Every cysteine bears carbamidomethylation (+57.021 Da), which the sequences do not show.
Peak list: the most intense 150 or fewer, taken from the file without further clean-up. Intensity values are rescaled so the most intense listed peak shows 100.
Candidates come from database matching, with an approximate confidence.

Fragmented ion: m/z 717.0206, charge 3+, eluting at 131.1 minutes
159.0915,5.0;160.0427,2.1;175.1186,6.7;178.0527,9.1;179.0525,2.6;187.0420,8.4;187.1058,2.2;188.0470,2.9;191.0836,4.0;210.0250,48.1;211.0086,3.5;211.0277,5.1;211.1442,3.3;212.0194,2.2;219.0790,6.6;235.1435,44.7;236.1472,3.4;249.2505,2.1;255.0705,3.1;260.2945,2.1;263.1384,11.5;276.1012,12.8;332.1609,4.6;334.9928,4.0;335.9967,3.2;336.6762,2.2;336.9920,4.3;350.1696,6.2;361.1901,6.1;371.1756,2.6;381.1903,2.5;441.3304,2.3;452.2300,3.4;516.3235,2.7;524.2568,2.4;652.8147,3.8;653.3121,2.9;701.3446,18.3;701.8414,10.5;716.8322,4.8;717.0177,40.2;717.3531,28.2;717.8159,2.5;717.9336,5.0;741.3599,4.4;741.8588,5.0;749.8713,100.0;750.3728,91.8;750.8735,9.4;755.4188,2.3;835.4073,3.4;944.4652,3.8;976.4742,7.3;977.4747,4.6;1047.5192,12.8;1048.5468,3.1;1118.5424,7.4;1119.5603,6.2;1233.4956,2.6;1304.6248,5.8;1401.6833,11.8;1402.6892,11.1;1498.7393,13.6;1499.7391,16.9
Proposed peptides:
1. YVSMGLPPWAAWCNKVNR (prob. 99%)
Chemical formula: C98H145N27O24S2
Precursor mass error: +0.1 ppm
Matched intensity: 78%
Precursor neutral mass: 2148.040 Da
Residues whose order the peaks leave open: Y1-V2, M4-L6, W12-N14, K15-N17
Fragment ions: immonium W at 159.0915 | y1+ at 175.1186 | int VS at 187.1058 | int SM-CO at 191.0836 | int LP at 211.1442 | int SM at 219.0790 | a2+ at 235.1435 | a2+ isotope at 236.1472 | b2+ at 263.1384 | int SMG at 276.1012 | b3-H2O+ at 332.1609 | b3+ at 350.1696 | int PPW at 381.1903 | int PPWA at 452.2300 | y4+ at 516.3235 | y8++ at 524.2568 | y10++ at 652.8147 | y10++ isotope at 653.3121 | y11++ at 701.3446 | y11++ isotope at 701.8414 | precursor+++ at 717.0177 | precursor+++ isotope at 717.3531 | y12-NH3++ at 741.3599 | y12-NH3++ isotope at 741.8588 | y12++ at 749.8713 | y12++ isotope at 750.3728 | y12++ 2nd isotope at 750.8735 | y7+ at 976.4742 | y7+ isotope at 977.4747 | y8+ at 1047.5192 | y9+ at 1118.5424 | y10+ at 1304.6248 | y11+ at 1401.6833 | y11+ isotope at 1402.6892 | y12+ at 1498.7393 | y12+ isotope at 1499.7391

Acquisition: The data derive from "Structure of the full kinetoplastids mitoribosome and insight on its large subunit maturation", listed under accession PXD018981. The study covers Leishmania tarentolae and Trypanosoma cruzi cruzi. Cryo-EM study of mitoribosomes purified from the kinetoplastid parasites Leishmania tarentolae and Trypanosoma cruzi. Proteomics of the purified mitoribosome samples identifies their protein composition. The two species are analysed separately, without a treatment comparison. The digestion used trypsin. Source instrument: Q Exactive.